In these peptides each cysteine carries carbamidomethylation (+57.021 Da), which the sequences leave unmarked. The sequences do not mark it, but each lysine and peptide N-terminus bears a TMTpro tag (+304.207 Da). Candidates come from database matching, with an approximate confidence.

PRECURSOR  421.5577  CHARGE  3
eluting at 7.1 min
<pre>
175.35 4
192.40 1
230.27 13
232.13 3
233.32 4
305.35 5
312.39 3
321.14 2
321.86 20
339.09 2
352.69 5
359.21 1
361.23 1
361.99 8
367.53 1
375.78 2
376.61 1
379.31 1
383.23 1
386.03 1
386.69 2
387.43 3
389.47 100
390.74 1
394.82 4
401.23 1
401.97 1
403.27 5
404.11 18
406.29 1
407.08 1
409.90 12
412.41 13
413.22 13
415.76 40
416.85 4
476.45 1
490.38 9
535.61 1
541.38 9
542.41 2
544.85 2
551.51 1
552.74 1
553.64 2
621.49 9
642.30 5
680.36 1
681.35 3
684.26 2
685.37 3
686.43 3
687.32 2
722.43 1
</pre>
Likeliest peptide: GQMTQTHR
Conf.: 99%
Close rivals: none in contention
Modifications: only the fixed ones
Molecular formula: C45[13C]7H88N16[15N]2O16S
Calculated mass: 1261.6522 Da
Explained intensity: 31%
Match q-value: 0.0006
From protein: E3 ubiquitin-protein ligase RNF169 (RNF169, Q8NCN4)
Organism: Homo sapiens
Order not fixed by the main ion series: G1-Q2, Q5-T6, H7-R8
Assignments: 312.39 = y2, 541.38 = y4, 642.30 = y5, 321.86 = y5 2+, 387.43 = y6 2+, 490.38 = b2, 621.49 = b3, 361.99 = b4 2+, 415.76 = prec-H2O 3+, 542.41 = y4 M+1

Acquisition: Organism: Homo sapiens. Recorded for this sample: material: cultured cells; health: pancreatic ductal adenocarcinoma (KRAS mutant); extract: total peptides (global proteome); multiplexed conditions: SCH772984 1 uM vs vehicle (DMSO), 1 h and 24 h; fraction: 15. Protein cleavage by trypsin. Instrument = Orbitrap Fusion Lumos; fragmentation = CID. Fragment m/z values are accurate only to about 0.5.